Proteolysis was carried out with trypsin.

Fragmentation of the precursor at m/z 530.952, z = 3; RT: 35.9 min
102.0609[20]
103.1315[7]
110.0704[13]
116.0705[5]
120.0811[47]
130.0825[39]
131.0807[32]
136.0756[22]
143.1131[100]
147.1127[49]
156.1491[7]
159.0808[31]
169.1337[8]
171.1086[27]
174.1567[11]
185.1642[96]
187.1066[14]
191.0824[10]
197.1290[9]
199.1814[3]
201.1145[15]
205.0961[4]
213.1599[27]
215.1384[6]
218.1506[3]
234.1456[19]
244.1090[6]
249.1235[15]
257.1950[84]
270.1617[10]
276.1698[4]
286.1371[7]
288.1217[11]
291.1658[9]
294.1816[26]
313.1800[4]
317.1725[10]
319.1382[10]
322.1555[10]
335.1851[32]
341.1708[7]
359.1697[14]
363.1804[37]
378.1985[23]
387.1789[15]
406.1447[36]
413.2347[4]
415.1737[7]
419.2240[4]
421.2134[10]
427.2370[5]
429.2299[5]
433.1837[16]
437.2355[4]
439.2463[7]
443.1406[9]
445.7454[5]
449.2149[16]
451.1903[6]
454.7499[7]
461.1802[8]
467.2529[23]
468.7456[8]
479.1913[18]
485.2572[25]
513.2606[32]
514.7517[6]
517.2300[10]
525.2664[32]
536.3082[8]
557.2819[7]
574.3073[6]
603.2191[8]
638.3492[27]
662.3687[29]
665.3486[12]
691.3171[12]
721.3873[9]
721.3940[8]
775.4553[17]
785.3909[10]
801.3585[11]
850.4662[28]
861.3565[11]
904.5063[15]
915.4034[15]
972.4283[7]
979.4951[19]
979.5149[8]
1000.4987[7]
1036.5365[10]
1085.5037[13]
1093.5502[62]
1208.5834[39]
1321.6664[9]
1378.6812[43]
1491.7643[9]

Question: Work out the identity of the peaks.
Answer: y1 (147.1127); y2 (294.1816); y4 (536.3082); y5 (665.3486); y7 (850.4662); y8 (979.5149); y9 (1036.5365); y10 (1093.5502); y11 (1208.5834); y12 (1321.6664); y13 (1378.6812); y14 (1491.7643); b2 (213.1599); y2-18 (276.1698); b10-18^2 (454.7499); a2 (185.1642); parent-17^3 (525.2664); immonium F (120.0811)

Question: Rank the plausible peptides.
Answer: VLGIDGGEGKEELFK
P(correct): 99%
Close rivals: none found
Likely also present: EFM(ox)IFSGSK (2+), giving y2 (234.1456); y3 (291.1658); y4 (378.1985); y6 (638.3492); y7 (785.3909)